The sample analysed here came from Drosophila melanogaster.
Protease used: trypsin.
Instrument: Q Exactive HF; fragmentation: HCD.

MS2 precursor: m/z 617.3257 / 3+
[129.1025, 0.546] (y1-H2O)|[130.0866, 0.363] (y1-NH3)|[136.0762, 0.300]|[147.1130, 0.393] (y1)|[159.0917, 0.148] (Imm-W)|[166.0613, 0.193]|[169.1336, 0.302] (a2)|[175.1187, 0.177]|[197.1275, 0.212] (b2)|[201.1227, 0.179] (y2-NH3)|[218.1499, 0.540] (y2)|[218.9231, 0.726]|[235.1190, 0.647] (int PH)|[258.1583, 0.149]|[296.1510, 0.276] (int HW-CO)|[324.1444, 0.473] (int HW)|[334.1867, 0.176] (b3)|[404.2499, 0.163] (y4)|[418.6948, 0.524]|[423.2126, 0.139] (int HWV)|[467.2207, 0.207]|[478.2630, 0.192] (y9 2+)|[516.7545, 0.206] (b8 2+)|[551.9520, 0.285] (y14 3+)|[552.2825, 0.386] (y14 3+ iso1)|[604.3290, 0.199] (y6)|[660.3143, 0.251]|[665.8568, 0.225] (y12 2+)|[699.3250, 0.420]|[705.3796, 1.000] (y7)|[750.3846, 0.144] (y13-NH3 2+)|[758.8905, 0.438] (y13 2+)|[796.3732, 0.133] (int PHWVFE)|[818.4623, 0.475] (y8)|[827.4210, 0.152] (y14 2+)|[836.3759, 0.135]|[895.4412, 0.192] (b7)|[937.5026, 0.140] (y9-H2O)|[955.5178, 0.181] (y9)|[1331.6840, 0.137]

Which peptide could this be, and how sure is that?
VPHWVFEHLTAESVAK
Probability: 99%